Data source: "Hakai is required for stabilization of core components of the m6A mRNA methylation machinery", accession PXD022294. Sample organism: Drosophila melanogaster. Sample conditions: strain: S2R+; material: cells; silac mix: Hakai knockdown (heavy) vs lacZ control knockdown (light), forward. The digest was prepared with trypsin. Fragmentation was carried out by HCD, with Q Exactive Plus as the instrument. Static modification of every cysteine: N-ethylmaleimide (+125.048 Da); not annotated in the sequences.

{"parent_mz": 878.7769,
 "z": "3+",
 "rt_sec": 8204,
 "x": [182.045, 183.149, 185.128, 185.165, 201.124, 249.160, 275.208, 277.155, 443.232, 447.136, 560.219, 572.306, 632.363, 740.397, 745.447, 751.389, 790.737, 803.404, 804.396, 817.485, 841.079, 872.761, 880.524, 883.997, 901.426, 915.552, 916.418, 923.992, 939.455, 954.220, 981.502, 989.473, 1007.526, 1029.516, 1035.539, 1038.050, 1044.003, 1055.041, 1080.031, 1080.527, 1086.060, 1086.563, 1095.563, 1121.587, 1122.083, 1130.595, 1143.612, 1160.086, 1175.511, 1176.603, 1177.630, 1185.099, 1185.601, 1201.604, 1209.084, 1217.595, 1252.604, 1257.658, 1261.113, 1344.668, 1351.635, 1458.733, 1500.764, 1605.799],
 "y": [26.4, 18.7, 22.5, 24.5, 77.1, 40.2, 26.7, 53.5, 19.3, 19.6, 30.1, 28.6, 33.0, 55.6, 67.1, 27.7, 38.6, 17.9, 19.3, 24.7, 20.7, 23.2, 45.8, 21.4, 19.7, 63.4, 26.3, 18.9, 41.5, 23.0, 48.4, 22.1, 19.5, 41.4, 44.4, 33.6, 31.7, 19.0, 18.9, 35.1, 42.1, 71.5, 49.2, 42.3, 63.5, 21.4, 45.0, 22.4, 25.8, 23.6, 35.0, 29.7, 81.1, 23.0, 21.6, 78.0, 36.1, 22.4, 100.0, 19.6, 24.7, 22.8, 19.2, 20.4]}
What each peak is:
275.208  y2
632.363  y5
745.447  y6
915.552  y8
1143.612  y9
572.306  y9 2+
1257.658  y10
1458.733  y12
1605.799  y13
803.404  y13 2+
923.992  y15 2+
981.502  y16 2+
1038.050  y17 2+
1095.563  y18 2+
1160.086  y19 2+
1217.595  y20 2+
1261.113  y21 2+
841.079  y21 3+
201.124  b2
560.219  b5
916.418  b8
1029.516  b9
1086.563  y18-H2O 2+
1209.084  y20-NH3 2+
1252.604  y21-NH3 2+
872.761  prec-H2O 3+
447.136  internal SDED
First choice: ISDEDIDKIFNSNCGIIEEVKK
Match confidence: 99%
PTMs: only the fixed ones | Calculated monoisotopic mass: 2633.2894 Da | Matched intensity: 48% | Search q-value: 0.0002 | Source protein: RNA polymerase II-associated protein 3 (spag, Q86PC1) | Organism: Drosophila melanogaster | Residues whose order the peaks leave open: N11-S12, G15-I16, E18-V20